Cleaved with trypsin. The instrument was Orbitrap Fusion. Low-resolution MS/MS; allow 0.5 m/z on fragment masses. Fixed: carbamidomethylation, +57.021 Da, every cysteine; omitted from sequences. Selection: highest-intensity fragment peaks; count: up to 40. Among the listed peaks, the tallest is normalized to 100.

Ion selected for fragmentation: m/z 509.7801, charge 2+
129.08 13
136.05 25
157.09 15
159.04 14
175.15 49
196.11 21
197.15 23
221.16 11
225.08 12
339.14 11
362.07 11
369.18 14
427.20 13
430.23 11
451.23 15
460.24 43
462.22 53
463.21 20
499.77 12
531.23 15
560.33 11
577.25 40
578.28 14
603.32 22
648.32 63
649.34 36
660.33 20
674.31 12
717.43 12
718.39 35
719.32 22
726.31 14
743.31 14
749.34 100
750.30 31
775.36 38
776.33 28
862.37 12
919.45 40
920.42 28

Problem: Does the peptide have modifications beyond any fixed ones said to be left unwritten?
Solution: No, none.

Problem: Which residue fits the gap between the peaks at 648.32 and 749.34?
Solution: The difference is 101.02, which corresponds to threonine (T), residue mass 101.05.

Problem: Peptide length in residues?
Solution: Residues: 10.

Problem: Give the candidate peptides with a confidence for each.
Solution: {"VGLTADSLSR": "secure"}

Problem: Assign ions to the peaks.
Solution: {"175.15": "y1 +R", "462.22": "y4 +SLS", "577.25": "y5 +D", "648.32": "y6 +A", "749.34": "y7 +T", "862.37": "y8 +L", "919.45": "y9 +G", "460.24": "y9^2", "157.09": "b2 +VG", "129.08": "a2", "463.21": "y4+i", "578.28": "y5+i", "750.30": "y7+i", "920.42": "y9+i"}

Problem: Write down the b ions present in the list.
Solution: b2.

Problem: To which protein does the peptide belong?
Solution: ABC transporter related (Tery_0199, Q119Y6), residues 557 to 566.

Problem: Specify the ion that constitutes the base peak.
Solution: Peak at m/z 749.34, assigned y7: the last 7 residues (TADSLSR), charge 1+.